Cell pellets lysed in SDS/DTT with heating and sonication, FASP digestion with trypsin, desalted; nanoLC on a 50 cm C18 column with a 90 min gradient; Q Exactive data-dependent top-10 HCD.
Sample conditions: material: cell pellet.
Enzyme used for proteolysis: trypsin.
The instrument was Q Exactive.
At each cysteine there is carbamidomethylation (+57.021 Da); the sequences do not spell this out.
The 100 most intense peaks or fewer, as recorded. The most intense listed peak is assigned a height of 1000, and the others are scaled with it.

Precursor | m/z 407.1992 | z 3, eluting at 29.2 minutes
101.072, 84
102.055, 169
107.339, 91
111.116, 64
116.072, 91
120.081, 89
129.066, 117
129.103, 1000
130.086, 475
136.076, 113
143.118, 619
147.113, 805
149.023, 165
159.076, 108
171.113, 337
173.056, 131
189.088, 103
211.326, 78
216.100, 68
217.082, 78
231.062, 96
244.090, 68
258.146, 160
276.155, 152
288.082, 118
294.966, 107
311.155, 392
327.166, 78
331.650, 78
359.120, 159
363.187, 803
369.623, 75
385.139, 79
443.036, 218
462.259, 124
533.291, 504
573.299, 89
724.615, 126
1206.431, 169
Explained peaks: 147.113: y1+, 276.155: y2+, 363.187: y3+, 462.259: y4+, 533.291: y5+, 129.066: b2+, 244.090: b3+, 359.120: b4+, 129.103: y1-H2O+, 130.086: y1-NH3+, 258.146: y2-H2O+, 101.072: a2+, 216.100: a3+, 143.118: int GL-CO, 159.076: int AS, 171.113: int GL, 173.056: int GD, 189.088: int SE-CO, 217.082: int SE, 231.062: int DD, 288.082: int GDD, 102.055: imm(E)
Best candidate: AGDDASGLAVSEK
Conf.: confident, 99%
Modified residues: none
Elemental formula: C49H82N14O22
Intensity explained: 75%
Bond coverage: 8 of 12
Neutral mass: 1218.576 Da
Stretches of unproven order: A1-G2, A5-L8